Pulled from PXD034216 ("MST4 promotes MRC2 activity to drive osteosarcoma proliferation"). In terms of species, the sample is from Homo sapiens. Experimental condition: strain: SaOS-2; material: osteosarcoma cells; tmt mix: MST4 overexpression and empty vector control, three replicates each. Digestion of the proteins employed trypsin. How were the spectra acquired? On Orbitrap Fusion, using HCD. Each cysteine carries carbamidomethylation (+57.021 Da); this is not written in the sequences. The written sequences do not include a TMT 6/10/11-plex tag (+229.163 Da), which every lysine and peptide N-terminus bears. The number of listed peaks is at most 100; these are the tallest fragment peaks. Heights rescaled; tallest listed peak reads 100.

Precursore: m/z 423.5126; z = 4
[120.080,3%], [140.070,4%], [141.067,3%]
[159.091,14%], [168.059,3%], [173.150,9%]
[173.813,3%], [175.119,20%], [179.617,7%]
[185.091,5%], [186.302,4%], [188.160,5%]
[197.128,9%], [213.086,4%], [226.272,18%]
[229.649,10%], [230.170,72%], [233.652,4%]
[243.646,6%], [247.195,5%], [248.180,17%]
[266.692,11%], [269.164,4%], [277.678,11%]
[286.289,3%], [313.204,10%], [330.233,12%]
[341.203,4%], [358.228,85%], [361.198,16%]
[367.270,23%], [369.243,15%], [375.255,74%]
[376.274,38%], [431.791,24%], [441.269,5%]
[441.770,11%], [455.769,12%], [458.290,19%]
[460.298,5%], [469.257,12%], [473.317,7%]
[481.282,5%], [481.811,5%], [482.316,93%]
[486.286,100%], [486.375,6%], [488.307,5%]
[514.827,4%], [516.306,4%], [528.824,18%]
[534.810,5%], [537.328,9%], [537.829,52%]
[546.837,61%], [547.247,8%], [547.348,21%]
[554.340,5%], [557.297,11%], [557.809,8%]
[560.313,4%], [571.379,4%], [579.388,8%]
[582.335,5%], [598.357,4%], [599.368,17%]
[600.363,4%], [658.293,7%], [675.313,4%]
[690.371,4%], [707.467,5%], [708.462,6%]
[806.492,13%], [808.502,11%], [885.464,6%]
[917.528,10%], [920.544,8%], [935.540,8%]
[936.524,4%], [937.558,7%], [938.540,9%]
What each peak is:
376.274 y1
367.270 y2²⁺
431.791 y3²⁺
482.316 y4²⁺
546.837 y5²⁺
358.228 b1
486.286 b2
599.368 b3
537.829 y5-H2O²⁺
469.257 b2-NH3
330.233 a1
458.290 a2
571.379 a3
230.170 intact tag
Leading candidate: QQLETEKK
Probability correct: 99%
Next best: none close
Modifications: only the fixed ones; Theoretical neutral mass: 1690.0234 Da; Bonds covered: 7 of 7; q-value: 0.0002; Source protein: Ezrin (EZR, P15311); Location: 321-328; Measured neutral mass: 1690.021 Da; Order not shown by the fragments: none